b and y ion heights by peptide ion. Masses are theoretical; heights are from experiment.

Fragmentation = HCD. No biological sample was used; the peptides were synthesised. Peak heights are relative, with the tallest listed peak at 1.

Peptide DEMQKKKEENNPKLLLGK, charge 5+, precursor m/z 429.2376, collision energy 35
mz 147.113; abundance 0.46; label y1
mz 159.113; abundance 0.06; label y3++
mz 204.134; abundance 1.00; label y2
mz 215.655; abundance 0.02; label y4++
mz 245.077; abundance 0.23; label b2
mz 256.850; abundance 0.03; label y7+++
mz 317.218; abundance 0.49; label y3
mz 376.117; abundance 0.02; label b3
mz 384.771; abundance 0.18; label y7++
mz 430.302; abundance 0.14; label y4
mz 441.792; abundance 0.01; label y8++
mz 444.734; abundance 0.02; label b7++
mz 458.882; abundance 0.01; label b11+++
mz 461.605; abundance 0.02; label y12+++
mz 504.176; abundance 0.01; label b4
mz 509.255; abundance 0.01; label b8++
mz 533.931; abundance 0.02; label b13+++
mz 543.386; abundance 0.12; label y5
mz 547.002; abundance 0.03; label y14+++
mz 571.626; abundance 0.06; label b14+++
mz 573.777; abundance 0.02; label b9++
mz 589.688; abundance 0.01; label y15+++
mz 609.321; abundance 0.02; label b15+++
mz 627.856; abundance 0.02; label y11++
mz 630.798; abundance 0.05; label b10++
mz 633.368; abundance 0.01; label y16+++
mz 671.481; abundance 0.02; label y6
mz 687.820; abundance 0.10; label b11++
mz 736.346; abundance 0.04; label b12++
mz 768.534; abundance 0.01; label y7
mz 800.393; abundance 0.05; label b13++
mz 856.935; abundance 0.01; label b14++

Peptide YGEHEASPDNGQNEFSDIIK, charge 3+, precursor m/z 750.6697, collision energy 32
mz 147.113; abundance 0.38; label y1
mz 221.092; abundance 0.02; label b2
mz 260.197; abundance 0.33; label y2
mz 350.135; abundance 0.14; label b3
mz 373.281; abundance 0.11; label y3
mz 436.183; abundance 0.02; label b8++
mz 487.194; abundance 0.15; label b4
mz 488.308; abundance 0.11; label y4
mz 493.696; abundance 0.13; label b9++
mz 550.718; abundance 0.10; label b10++
mz 575.340; abundance 0.40; label y5
mz 579.228; abundance 0.29; label b11++
mz 616.236; abundance 0.29; label b5
mz 643.258; abundance 0.06; label b12++
mz 687.273; abundance 0.39; label b6
mz 700.279; abundance 0.03; label b13++
mz 722.408; abundance 0.66; label y6
mz 774.305; abundance 1.00; label b7
mz 851.451; abundance 0.40; label y7
mz 871.358; abundance 0.02; label b8
mz 965.494; abundance 0.70; label y8
mz 986.385; abundance 0.26; label b9
mz 1093.552; abundance 0.06; label y9
mz 1100.428; abundance 0.11; label b10
mz 1150.574; abundance 0.07; label y10
mz 1157.449; abundance 0.15; label b11

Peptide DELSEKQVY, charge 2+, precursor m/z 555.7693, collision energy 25
mz 182.081; abundance 1.00; label y1
mz 245.077; abundance 0.85; label b2
mz 281.150; abundance 0.18; label y2
mz 358.161; abundance 0.19; label b3
mz 409.208; abundance 0.03; label y3
mz 415.698; abundance 0.15; label b7++
mz 433.735; abundance 0.10; label y7++
mz 445.193; abundance 0.06; label b4
mz 465.232; abundance 0.12; label b8++
mz 537.303; abundance 0.09; label y4
mz 574.235; abundance 0.04; label b5
mz 666.346; abundance 0.12; label y5
mz 702.330; abundance 0.13; label b6
mz 753.378; abundance 0.53; label y6
mz 830.389; abundance 0.60; label b7
mz 866.462; abundance 0.34; label y7
mz 929.457; abundance 0.74; label b8

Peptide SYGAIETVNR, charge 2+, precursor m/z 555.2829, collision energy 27
mz 175.119; abundance 0.02; label y1
mz 251.103; abundance 0.25; label b2
mz 289.162; abundance 0.05; label y2
mz 308.124; abundance 0.36; label b3
mz 366.206; abundance 0.04; label y6++
mz 379.161; abundance 0.25; label b4
mz 388.230; abundance 0.05; label y3
mz 430.235; abundance 0.01; label y8++
mz 489.278; abundance 0.20; label y4
mz 492.245; abundance 0.05; label b5
mz 511.767; abundance 0.04; label y9++
mz 618.321; abundance 0.60; label y5
mz 621.288; abundance 0.01; label b6
mz 731.405; abundance 0.48; label y6
mz 802.442; abundance 0.14; label y7
mz 859.463; abundance 1.00; label y8

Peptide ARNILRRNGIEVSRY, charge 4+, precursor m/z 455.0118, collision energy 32
mz 182.081; abundance 0.06; label y1
mz 425.214; abundance 0.03; label y3
mz 431.921; abundance 0.02; label b11+++
mz 455.272; abundance 1.00; label b4
mz 524.283; abundance 0.03; label y4
mz 530.634; abundance 0.01; label y13+++
mz 653.325; abundance 0.02; label y5

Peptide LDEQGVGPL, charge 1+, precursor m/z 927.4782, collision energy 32
mz 229.118; abundance 0.33; label b2
mz 229.155; abundance 0.92; label y2
mz 286.176; abundance 1.00; label y3
mz 358.161; abundance 0.31; label b3
mz 442.266; abundance 0.14; label y5
mz 486.219; abundance 0.18; label b4
mz 543.241; abundance 0.56; label b5
mz 570.325; abundance 0.07; label y6
mz 642.309; abundance 0.21; label b6
mz 699.331; abundance 0.15; label b7

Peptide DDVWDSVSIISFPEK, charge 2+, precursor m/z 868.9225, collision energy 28
mz 147.113; abundance 0.08; label y1
mz 231.061; abundance 0.25; label b2
mz 330.130; abundance 0.65; label b3
mz 373.208; abundance 1.00; label y3
mz 516.209; abundance 0.20; label b4
mz 520.277; abundance 0.37; label y4
mz 607.309; abundance 0.59; label y5
mz 631.236; abundance 0.12; label b5
mz 704.361; abundance 0.12; label y12++
mz 718.268; abundance 0.16; label b6
mz 720.393; abundance 0.46; label y6
mz 817.336; abundance 0.13; label b7
mz 833.477; abundance 0.22; label y7
mz 904.368; abundance 0.07; label b8
mz 920.509; abundance 0.93; label y8
mz 1019.577; abundance 0.32; label y9
mz 1106.609; abundance 0.52; label y10
mz 1130.536; abundance 0.04; label b10
mz 1221.636; abundance 0.85; label y11
mz 1407.715; abundance 0.50; label y12

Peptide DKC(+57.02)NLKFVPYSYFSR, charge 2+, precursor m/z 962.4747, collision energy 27
mz 631.287; abundance 0.22; label b5
mz 759.382; abundance 0.22; label b6
mz 840.914; abundance 0.22; label y13++
mz 904.961; abundance 0.56; label y14++
mz 906.450; abundance 0.22; label b7
mz 919.431; abundance 1.00; label y7
mz 1005.519; abundance 0.44; label b8
mz 1018.499; abundance 0.44; label y8
mz 1165.568; abundance 0.67; label y9
mz 1293.663; abundance 0.33; label y10

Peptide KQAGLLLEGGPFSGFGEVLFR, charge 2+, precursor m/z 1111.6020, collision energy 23
mz 175.119; abundance 0.32; label y1
mz 257.161; abundance 0.09; label b2
mz 322.187; abundance 0.14; label y2
mz 328.198; abundance 0.14; label b3
mz 435.271; abundance 0.14; label y3
mz 498.303; abundance 0.27; label b5
mz 534.340; abundance 0.18; label y4
mz 611.388; abundance 0.50; label b6
mz 720.404; abundance 0.14; label y6
mz 724.472; abundance 0.64; label b7
mz 853.514; abundance 0.82; label b8
mz 910.536; abundance 0.32; label b9
mz 924.494; abundance 0.32; label y8
mz 967.557; abundance 0.27; label b10
mz 983.525; abundance 0.14; label y19++
mz 1011.526; abundance 0.18; label y9
mz 1047.555; abundance 0.86; label y20++
mz 1211.678; abundance 0.14; label b12
mz 1255.647; abundance 0.41; label y11
mz 1298.710; abundance 0.14; label b13
mz 1312.668; abundance 0.27; label y12
mz 1369.690; abundance 1.00; label y13
mz 1498.733; abundance 0.59; label y14
mz 1611.817; abundance 0.41; label y15
mz 1724.901; abundance 0.27; label y16
mz 1787.933; abundance 0.09; label b18
mz 1895.006; abundance 0.14; label y18
mz 1966.043; abundance 0.14; label y19

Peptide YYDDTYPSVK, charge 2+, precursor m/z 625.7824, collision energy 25
mz 147.113; abundance 0.05; label y1
mz 246.181; abundance 0.02; label y2
mz 327.134; abundance 0.43; label b2
mz 333.213; abundance 0.04; label y3
mz 430.266; abundance 0.41; label y4
mz 442.161; abundance 0.13; label b3
mz 544.251; abundance 0.05; label y9++
mz 557.188; abundance 0.05; label b4
mz 593.329; abundance 0.11; label y5
mz 658.235; abundance 0.03; label b5
mz 694.377; abundance 0.13; label y6
mz 809.404; abundance 0.18; label y7
mz 821.299; abundance 0.02; label b6
mz 924.431; abundance 1.00; label y8
mz 1087.494; abundance 0.20; label y9

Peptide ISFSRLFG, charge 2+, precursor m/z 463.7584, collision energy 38
mz 201.123; abundance 0.08; label b2
mz 223.108; abundance 0.04; label y2
mz 336.192; abundance 0.01; label y3
mz 492.293; abundance 0.04; label y4
mz 579.325; abundance 0.24; label y5
mz 591.325; abundance 0.08; label b5
mz 726.393; abundance 0.48; label y6
mz 813.425; abundance 1.00; label y7

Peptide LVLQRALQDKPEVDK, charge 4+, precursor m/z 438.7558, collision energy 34
mz 147.113; abundance 0.30; label y1
mz 213.160; abundance 0.28; label b2
mz 262.140; abundance 0.31; label y2
mz 294.155; abundance 0.17; label y5++
mz 358.203; abundance 0.06; label y6++
mz 361.208; abundance 0.29; label y3
mz 476.260; abundance 0.06; label y12+++
mz 490.251; abundance 0.11; label y4
mz 513.954; abundance 0.47; label y13+++
mz 536.288; abundance 0.01; label y9++
mz 546.977; abundance 0.11; label y14+++
mz 571.806; abundance 0.01; label y10++
mz 587.304; abundance 1.00; label y5
mz 649.857; abundance 0.08; label y11++
mz 681.441; abundance 0.09; label b6
mz 713.886; abundance 0.22; label y12++
mz 715.398; abundance 0.13; label y6
mz 770.428; abundance 0.16; label y13++
mz 830.425; abundance 0.11; label y7
mz 958.484; abundance 0.03; label y8

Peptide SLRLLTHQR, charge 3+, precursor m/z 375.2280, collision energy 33
mz 175.119; abundance 1.00; label y1
mz 179.116; abundance 0.07; label b3++
mz 201.123; abundance 0.09; label b2
mz 220.622; abundance 0.38; label y3++
mz 235.658; abundance 0.03; label b4++
mz 271.146; abundance 0.04; label y4++
mz 303.178; abundance 0.80; label y2
mz 357.224; abundance 0.84; label b3
mz 440.236; abundance 0.73; label y3
mz 462.280; abundance 0.11; label y7++
mz 470.309; abundance 0.49; label b4
mz 518.822; abundance 0.16; label y8++
mz 541.284; abundance 0.47; label y4
mz 583.393; abundance 0.25; label b5
mz 654.368; abundance 0.09; label y5
mz 684.440; abundance 0.13; label b6
mz 767.452; abundance 0.04; label y6